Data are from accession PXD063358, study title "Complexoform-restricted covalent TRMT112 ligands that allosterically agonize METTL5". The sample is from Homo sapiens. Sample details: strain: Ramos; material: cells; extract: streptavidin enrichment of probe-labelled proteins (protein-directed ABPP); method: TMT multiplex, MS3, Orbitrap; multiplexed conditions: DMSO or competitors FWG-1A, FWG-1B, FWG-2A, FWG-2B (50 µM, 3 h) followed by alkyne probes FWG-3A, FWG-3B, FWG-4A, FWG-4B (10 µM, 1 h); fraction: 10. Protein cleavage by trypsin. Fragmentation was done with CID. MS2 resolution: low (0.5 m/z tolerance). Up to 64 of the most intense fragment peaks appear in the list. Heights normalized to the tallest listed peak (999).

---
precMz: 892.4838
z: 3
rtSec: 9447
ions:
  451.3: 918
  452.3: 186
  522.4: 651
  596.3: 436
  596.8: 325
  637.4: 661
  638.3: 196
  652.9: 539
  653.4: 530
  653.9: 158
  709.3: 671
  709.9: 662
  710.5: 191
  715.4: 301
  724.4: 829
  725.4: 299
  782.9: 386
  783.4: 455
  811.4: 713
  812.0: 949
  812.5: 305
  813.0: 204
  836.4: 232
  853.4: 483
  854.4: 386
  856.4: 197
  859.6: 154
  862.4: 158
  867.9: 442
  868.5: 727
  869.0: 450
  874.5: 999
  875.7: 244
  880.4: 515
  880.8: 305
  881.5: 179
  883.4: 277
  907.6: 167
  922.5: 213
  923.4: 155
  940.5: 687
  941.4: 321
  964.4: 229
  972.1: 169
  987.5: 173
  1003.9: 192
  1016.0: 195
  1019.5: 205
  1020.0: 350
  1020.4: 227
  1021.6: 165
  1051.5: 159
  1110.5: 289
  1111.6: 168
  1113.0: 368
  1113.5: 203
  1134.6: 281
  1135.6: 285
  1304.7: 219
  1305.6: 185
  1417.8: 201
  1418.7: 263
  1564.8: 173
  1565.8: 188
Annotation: 451.3 (y1), 522.4 (y2), 637.4 (y3), 724.4 (y4), 853.4 (y5), 940.5 (y6), 1110.5 (y8), 836.4 (b5), 907.6 (b6), 1135.6 (b8), 653.4 (b10²⁺), 1418.7 (b11), 709.9 (b11²⁺), 1565.8 (b12), 783.4 (b12²⁺), 812.0 (b13²⁺), 868.5 (b14²⁺), 1020.0 (b17²⁺), 1113.0 (b19²⁺), 922.5 (y6-H2O), 859.6 (b14-H2O²⁺), 452.3 (y1 isotope), 638.3 (y3 isotope), 725.4 (y4 isotope), 941.4 (y6 isotope), 1111.6 (y8 isotope)
Best hit: (+304.21)-GPYDVAN(+0.98)LGLLFGLSESDAK(+304.21) (toss-up)
Precursor neutral mass: 2674.430 Da